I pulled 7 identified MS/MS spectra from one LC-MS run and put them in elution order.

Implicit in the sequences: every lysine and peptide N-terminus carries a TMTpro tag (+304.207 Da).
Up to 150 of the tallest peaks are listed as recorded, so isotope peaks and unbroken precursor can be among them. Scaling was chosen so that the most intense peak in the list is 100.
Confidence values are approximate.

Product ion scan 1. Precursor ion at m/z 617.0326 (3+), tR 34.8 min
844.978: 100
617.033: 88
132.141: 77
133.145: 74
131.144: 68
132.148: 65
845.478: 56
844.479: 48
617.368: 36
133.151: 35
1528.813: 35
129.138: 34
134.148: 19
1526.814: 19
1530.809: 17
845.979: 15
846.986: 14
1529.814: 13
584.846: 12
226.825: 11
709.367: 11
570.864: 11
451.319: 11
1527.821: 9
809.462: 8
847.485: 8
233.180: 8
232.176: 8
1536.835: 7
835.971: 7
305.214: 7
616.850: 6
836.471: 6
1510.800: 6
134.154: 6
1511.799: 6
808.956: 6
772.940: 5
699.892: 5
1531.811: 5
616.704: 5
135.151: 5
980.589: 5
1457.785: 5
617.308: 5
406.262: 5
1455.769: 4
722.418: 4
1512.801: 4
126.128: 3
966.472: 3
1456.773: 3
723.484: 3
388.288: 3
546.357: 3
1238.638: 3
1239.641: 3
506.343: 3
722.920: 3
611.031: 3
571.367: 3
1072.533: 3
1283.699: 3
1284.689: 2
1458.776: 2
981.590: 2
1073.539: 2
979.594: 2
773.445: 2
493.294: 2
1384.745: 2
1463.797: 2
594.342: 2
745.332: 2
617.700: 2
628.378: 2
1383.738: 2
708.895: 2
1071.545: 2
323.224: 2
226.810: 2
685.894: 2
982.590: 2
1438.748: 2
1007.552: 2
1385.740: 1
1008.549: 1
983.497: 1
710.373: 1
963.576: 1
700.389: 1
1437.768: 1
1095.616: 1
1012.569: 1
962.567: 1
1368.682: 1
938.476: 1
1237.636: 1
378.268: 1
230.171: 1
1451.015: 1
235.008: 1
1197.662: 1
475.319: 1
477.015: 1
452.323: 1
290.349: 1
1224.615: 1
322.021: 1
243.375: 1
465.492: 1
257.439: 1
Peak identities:
  451.319 y_1
  506.343 y_3^2
  570.864 y_4^2
  628.378 y_5^2
  722.418 y_7^2
  406.262 b_1
  493.294 b_2
  594.342 b_3
  709.367 b_4
  966.472 b_6
  699.892 b_7^2
  378.268 a_1
  938.476 a_6
  611.031 precursor-H2O^3
  617.033 precursor^3
  305.214 intact tag
  126.128 reporter ion
  129.138 reporter ion
  131.144 reporter ion
  132.141 reporter ion
  132.148 reporter ion
  133.145 reporter ion
  133.151 reporter ion
  134.148 reporter ion
  134.154 reporter ion
  135.151 reporter ion
  452.323 y_1 iso1
  571.367 y_4^2 iso1
  617.368 precursor^3 iso1
  617.700 precursor^3 iso2
  700.389 b_7^2 iso1
  710.373 b_4 iso1
  722.920 y_7^2 iso1
ID: TSTDEQKK
Probability: 90%
Elemental formula: C61[13C]21H140N14[15N]6O26

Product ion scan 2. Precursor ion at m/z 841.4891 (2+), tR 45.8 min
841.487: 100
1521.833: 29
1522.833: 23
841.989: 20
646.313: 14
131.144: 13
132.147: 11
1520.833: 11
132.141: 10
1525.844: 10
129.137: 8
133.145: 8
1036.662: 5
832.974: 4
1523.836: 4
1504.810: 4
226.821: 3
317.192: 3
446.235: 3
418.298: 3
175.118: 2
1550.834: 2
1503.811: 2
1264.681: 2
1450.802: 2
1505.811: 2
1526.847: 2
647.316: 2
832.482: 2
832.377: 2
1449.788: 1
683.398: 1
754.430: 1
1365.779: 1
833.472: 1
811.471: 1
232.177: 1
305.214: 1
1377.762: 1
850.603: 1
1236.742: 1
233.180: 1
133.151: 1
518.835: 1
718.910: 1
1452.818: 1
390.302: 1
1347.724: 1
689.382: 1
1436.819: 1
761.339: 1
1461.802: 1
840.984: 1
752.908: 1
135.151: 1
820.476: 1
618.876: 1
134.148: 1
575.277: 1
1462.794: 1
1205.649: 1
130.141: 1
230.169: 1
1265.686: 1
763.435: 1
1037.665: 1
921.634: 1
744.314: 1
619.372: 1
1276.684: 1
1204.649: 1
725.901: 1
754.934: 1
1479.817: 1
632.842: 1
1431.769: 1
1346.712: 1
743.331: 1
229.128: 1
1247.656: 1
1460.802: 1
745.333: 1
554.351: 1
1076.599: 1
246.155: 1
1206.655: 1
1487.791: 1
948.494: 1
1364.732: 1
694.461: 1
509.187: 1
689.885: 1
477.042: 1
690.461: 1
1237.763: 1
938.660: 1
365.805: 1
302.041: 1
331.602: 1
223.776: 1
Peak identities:
  175.118 y_1
  246.155 y_2
  317.192 y_3
  446.235 y_4
  575.277 y_5
  646.313 y_6
  761.339 y_7
  832.377 y_8
  1264.681 y_9
  632.842 y_9^2
  418.298 b_1
  850.603 b_2
  921.634 b_3
  1036.662 b_4
  554.351 b_5^2
  1236.742 b_6
  618.876 b_6^2
  1365.779 b_7
  683.398 b_7^2
  1436.819 b_8
  718.910 b_8^2
  754.430 b_9^2
  229.128 y_2-NH3
  743.331 y_7-H2O
  744.314 y_7-NH3
  1247.656 y_9-NH3
  390.302 a_1
  832.482 precursor-H2O^2
  832.974 precursor-NH3^2
  841.487 precursor^2
  619.372 internal KAD
  305.214 intact tag
  129.137 reporter ion
  130.141 reporter ion
  131.144 reporter ion
  132.141 reporter ion
  132.147 reporter ion
  133.145 reporter ion
  133.151 reporter ion
  134.148 reporter ion
  135.151 reporter ion
  647.316 y_6 iso1
  754.934 b_9^2 iso1
  833.472 precursor-NH3^2 iso1
  841.989 precursor^2 iso1
  1037.665 b_4 iso1
  1265.686 y_9 iso1
ID: IKADAEEAAR
Probability: 99%
Elemental formula: C60[13C]14H126N16[15N]4O23

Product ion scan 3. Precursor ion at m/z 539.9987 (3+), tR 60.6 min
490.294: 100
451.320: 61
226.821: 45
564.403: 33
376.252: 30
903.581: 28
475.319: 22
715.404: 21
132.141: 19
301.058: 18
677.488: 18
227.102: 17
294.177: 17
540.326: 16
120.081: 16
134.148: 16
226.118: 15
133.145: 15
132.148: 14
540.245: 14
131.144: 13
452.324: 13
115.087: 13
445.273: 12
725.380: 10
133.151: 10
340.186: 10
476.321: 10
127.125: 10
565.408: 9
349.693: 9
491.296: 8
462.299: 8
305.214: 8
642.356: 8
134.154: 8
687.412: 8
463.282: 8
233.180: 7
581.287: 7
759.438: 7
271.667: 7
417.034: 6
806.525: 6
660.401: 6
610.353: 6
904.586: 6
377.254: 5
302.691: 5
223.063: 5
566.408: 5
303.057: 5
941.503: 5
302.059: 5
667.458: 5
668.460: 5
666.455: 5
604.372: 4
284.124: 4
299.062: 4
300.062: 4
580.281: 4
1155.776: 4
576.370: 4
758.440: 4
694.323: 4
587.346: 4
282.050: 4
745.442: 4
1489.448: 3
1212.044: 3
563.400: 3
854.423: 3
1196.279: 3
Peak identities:
  451.320 y_1
  564.403 y_2
  677.488 y_3
  806.525 y_4
  903.581 y_5
  376.252 b_1
  490.294 b_2
  587.346 b_3
  715.404 b_4
  941.503 b_6
  462.299 a_2
  687.412 a_4
  226.118 internal PQ
  227.102 internal PE
  340.186 internal PEL
  305.214 intact tag
  127.125 reporter ion
  131.144 reporter ion
  132.141 reporter ion
  132.148 reporter ion
  133.145 reporter ion
  133.151 reporter ion
  134.148 reporter ion
  134.154 reporter ion
  377.254 b_1 iso1
  452.324 y_1 iso1
  491.296 b_2 iso1
  565.408 y_2 iso1
  566.408 y_2 iso2
  904.586 y_5 iso1
ID: ANPQPELLK
Probability: 99%
Elemental formula: C61[13C]14H126N14[15N]4O20

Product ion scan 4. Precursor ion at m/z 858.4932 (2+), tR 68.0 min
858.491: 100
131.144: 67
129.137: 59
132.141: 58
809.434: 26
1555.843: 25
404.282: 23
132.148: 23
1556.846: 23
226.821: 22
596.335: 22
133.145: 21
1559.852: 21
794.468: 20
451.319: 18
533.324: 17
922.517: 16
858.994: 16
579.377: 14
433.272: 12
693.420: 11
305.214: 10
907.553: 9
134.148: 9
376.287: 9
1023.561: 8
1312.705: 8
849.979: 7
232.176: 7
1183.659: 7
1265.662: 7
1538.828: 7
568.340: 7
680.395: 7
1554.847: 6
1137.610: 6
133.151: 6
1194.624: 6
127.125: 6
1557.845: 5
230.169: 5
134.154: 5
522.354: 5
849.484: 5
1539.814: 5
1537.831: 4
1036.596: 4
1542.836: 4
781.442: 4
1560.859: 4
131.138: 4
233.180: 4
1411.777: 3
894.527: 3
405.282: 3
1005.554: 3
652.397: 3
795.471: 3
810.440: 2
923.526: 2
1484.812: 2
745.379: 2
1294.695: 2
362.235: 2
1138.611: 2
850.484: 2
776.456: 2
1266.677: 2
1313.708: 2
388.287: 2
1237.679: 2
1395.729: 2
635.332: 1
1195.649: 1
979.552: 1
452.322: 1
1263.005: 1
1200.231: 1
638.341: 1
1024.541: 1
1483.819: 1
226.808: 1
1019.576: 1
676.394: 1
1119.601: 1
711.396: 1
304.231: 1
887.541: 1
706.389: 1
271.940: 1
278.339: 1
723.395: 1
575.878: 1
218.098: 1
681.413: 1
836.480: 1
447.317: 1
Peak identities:
  451.319 y_1
  522.354 y_2
  579.377 y_3
  693.420 y_4
  794.468 y_5
  907.553 y_6
  1036.596 y_7
  1183.659 y_8
  1312.705 y_9
  404.282 b_1
  533.324 b_2
  680.395 b_3
  809.434 b_4
  922.517 b_5
  1023.561 b_6
  1137.610 b_7
  1194.624 b_8
  1265.662 b_9
  676.394 y_4-NH3
  776.456 y_5-H2O
  1294.695 y_9-H2O
  1005.554 b_6-H2O
  1119.601 b_7-H2O
  376.287 a_1
  652.397 a_3
  781.442 a_4
  894.527 a_5
  1237.679 a_9
  849.484 precursor-H2O^2
  849.979 precursor-NH3^2
  858.491 precursor^2
  305.214 intact tag
  127.125 reporter ion
  129.137 reporter ion
  131.138 reporter ion
  131.144 reporter ion
  132.141 reporter ion
  132.148 reporter ion
  133.145 reporter ion
  133.151 reporter ion
  134.148 reporter ion
  134.154 reporter ion
  405.282 b_1 iso1
  452.322 y_1 iso1
  795.471 y_5 iso1
  810.440 b_4 iso1
  850.484 precursor-NH3^2 iso1
  858.994 precursor^2 iso1
  923.526 b_5 iso1
  1138.611 b_7 iso1
  1313.708 y_9 iso1
ID: VEFEITNGAK
Probability: 99%
Elemental formula: C65[13C]14H128N14[15N]4O23

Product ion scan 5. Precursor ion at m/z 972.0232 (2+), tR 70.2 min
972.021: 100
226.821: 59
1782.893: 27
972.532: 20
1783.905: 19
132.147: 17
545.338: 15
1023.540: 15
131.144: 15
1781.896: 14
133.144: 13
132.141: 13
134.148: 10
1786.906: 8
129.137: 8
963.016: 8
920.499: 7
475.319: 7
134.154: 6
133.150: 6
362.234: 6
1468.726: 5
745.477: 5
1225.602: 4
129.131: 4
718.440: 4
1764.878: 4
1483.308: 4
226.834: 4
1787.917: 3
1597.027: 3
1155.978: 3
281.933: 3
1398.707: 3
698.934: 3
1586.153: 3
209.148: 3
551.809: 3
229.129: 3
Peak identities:
  545.338 y_5
  1023.540 y_9
  1225.602 y_11
  1468.726 y_14
  362.234 b_1
  475.319 b_2
  718.440 b_5
  920.499 b_7
  1398.707 b_11
  229.129 y_2-NH3
  963.016 precursor-H2O^2
  972.021 precursor^2
  129.131 reporter ion
  129.137 reporter ion
  131.144 reporter ion
  132.141 reporter ion
  132.147 reporter ion
  133.144 reporter ion
  133.150 reporter ion
  134.148 reporter ion
  134.154 reporter ion
ID: GLSGVSDISYDTVVAR
Probability: 90%
Elemental formula: C78[13C]7H140N20[15N]2O29

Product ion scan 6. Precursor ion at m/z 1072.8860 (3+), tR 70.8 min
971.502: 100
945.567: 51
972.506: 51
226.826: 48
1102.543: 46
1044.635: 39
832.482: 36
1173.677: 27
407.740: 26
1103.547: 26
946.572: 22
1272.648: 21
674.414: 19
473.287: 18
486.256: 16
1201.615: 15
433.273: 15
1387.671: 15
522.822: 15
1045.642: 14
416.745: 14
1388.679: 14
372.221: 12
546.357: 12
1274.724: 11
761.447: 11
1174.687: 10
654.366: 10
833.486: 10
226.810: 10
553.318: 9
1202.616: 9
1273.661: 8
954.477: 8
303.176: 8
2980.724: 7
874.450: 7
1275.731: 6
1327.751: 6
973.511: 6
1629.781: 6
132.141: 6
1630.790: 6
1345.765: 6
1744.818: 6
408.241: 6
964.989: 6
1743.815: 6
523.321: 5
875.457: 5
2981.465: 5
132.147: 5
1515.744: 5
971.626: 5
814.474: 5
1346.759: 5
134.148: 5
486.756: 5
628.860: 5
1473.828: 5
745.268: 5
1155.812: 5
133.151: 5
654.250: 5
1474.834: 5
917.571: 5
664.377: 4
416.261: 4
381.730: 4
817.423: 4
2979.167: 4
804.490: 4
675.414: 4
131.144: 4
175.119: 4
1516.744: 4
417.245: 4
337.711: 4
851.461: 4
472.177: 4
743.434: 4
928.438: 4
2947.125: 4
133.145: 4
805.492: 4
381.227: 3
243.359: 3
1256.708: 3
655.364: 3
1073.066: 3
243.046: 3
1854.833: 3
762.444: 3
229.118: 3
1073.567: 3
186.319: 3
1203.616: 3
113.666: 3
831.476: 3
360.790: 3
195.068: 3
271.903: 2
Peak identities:
  175.119 y_1
  303.176 y_2
  416.261 y_3
  553.318 y_4
  654.366 y_5
  817.423 y_6
  874.450 y_7
  971.502 y_8
  486.256 y_8^2
  1102.543 y_9
  1201.615 y_10
  1272.648 y_11
  1387.671 y_12
  1515.744 y_13
  1629.781 y_14
  1743.815 y_15
  433.273 b_1
  546.357 b_2
  674.414 b_3
  761.447 b_4
  832.482 b_5
  945.567 b_6
  1044.635 b_7
  1173.677 b_8
  1274.724 b_9
  1345.765 b_10
  1473.828 b_11
  954.477 y_8-NH3
  743.434 b_4-H2O
  814.474 b_5-H2O
  1256.708 b_9-H2O
  1327.751 b_10-H2O
  804.490 a_5
  917.571 a_6
  229.118 internal VE
  472.177 internal NNQD
  131.144 reporter ion
  132.141 reporter ion
  132.147 reporter ion
  133.145 reporter ion
  133.151 reporter ion
  134.148 reporter ion
  486.756 y_8^2 iso1
  655.364 y_5 iso1
  675.414 b_3 iso1
  762.444 b_4 iso1
  805.492 a_5 iso1
  833.486 b_5 iso1
  875.457 y_7 iso1
  946.572 b_6 iso1
  972.506 y_8 iso1
  973.511 y_8 iso2
  1045.642 b_7 iso1
  1103.547 y_9 iso1
  1174.687 b_8 iso1
  1202.616 y_10 iso1
  1203.616 y_10 iso2
  1273.661 y_11 iso1
  1275.731 b_9 iso1
  1346.759 b_10 iso1
  1388.679 y_12 iso1
  1474.834 b_11 iso1
  1516.744 y_13 iso1
  1630.790 y_14 iso1
  1744.818 y_15 iso1
ID: QLQSALVETAQNNQDAVMPGYTHLQR
Probability: 99%
Elemental formula: C131[13C]7H223N39[15N]2O45S

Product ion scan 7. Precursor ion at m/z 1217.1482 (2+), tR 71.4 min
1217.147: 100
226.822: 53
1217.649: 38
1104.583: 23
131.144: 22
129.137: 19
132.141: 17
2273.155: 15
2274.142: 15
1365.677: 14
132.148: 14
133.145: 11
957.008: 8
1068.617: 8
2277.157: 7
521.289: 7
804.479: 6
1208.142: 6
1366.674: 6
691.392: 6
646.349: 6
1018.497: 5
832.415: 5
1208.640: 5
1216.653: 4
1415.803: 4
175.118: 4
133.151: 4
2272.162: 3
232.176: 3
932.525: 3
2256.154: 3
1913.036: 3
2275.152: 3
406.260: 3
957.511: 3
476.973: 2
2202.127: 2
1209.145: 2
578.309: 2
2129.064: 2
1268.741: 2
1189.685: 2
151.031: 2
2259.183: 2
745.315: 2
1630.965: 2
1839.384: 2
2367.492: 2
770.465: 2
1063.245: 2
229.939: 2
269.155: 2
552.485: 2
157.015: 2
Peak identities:
  175.118 y_1
  646.349 y_5
  832.415 y_7
  1018.497 y_8
  1365.677 y_11
  1913.036 y_13
  957.008 y_13^2
  406.260 b_1
  521.289 b_2
  1068.617 b_4
  1268.741 b_6
  1415.803 b_7
  2259.183 b_14
  1208.142 precursor-H2O^2
  1217.147 precursor^2
  129.137 reporter ion
  131.144 reporter ion
  132.141 reporter ion
  132.148 reporter ion
  133.145 reporter ion
  133.151 reporter ion
  957.511 y_13^2 iso1
  1208.640 precursor-H2O^2 iso1
  1209.145 precursor-H2O^2 iso2
  1217.649 precursor^2 iso1
  1366.674 y_11 iso1
ID: TDKDSLFWGEQTIER
Probability: 99%
Elemental formula: C96[13C]14H171N23[15N]4O34

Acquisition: The protease here was trypsin. Spectra from Orbitrap Fusion Lumos.